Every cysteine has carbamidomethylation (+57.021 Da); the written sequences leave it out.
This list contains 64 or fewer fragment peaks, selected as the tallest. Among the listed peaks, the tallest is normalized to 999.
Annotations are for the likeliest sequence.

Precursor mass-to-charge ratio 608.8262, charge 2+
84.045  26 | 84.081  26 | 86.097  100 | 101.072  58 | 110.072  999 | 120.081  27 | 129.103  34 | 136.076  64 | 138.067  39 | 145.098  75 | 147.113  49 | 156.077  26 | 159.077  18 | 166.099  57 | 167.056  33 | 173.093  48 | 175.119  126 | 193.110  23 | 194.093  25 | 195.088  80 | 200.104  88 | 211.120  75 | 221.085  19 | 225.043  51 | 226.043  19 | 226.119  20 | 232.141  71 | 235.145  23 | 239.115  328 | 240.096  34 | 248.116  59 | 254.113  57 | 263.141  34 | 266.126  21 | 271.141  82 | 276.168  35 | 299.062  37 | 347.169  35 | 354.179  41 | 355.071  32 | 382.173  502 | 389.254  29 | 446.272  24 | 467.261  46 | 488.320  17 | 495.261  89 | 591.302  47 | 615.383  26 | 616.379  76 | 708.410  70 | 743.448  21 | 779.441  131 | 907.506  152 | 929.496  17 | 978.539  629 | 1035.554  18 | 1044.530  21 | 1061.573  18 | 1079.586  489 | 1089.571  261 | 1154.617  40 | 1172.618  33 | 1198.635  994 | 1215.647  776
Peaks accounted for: 84.045 imm Q-NH3, 86.097 imm L/I, 101.072 imm Q, 110.072 imm H, 136.076 imm Y, 145.098 internal TA-CO, 173.093 internal TA, 175.119 y1, 200.104 internal AQ, 211.120 a2, 239.115 b2, 276.168 y2, 389.254 y3, 488.320 y4, 616.379 y5, 779.441 y6, 907.506 y7, 978.539 y8, 1061.573 y9-H2O, 1079.586 y9
Possible peptides:
1. HTAQYQVLTR (99%)
Error: +1.5 ppm | Backbone bonds with an ion: 9 of 9

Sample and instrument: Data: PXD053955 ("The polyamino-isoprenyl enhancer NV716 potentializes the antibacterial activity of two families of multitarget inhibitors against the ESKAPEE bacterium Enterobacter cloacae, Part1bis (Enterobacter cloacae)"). Sample: Enterobacter cloacae. Sample conditions: strain: ATCC 23355; material: cell lysate; extract: streptavidin enrichment of click-labelled proteins. The peptides come from proteins digested with trypsin. The data come from Q Exactive Plus. Note that fragments of known charge are reported as if singly charged.